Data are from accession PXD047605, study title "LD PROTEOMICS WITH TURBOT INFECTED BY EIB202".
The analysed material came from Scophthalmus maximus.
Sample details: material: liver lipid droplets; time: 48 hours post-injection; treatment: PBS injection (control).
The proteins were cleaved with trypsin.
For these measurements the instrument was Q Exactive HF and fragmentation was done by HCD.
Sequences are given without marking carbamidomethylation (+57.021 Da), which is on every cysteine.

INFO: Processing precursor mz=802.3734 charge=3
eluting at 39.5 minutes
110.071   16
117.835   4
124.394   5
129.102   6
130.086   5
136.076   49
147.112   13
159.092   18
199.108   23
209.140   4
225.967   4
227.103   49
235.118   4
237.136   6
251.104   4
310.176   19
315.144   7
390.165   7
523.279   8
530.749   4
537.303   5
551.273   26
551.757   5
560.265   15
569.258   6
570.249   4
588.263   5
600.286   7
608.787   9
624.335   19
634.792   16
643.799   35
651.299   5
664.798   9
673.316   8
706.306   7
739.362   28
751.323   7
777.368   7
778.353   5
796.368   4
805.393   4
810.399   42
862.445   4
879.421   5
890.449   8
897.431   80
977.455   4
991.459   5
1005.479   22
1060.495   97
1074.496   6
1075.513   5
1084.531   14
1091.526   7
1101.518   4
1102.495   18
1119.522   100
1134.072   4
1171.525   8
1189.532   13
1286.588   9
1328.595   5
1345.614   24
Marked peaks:
147.11  y1
310.18  y2
537.30  y4
624.34  y5
739.36  y6
810.40  y7
897.43  y8
1060.50  y9
530.75  y9++
1189.53  y10
1286.59  y11
643.80  y11++
315.14  b3
551.27  b5
777.37  b7
890.45  b8
1005.48  b9
1119.52  b10
560.27  b10++
608.79  b11++
1345.61  b12
673.32  b12++
129.10  y1-H2O
130.09  y1-NH3
879.42  y8-H2O
1171.53  y10-H2O
634.79  y11-H2O++
1101.52  b10-H2O
1102.50  b10-NH3
551.76  b10-NH3++
1328.60  b12-NH3
664.80  b12-NH3++
523.28  a5
1091.53  a10
796.37  prec-H2O+++
199.11  internal PE-CO
209.14  internal VH-CO
227.10  internal PE
235.12  internal HP
237.14  internal VH
251.10  internal YS
390.17  internal PEY
569.26  internal PEIDN
110.07  imm. H
136.08  imm. Y
159.09  imm. W
ID: GAWVHPEIDNPEYSADSNIYK - very strong, 99%
Modifications: none
Elemental formula: C108H153N27O36
Precursor error: +0.5 ppm
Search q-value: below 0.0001
Order not fixed by the main ion series: G1-W3, V4-H5, P6-E7, N18-I19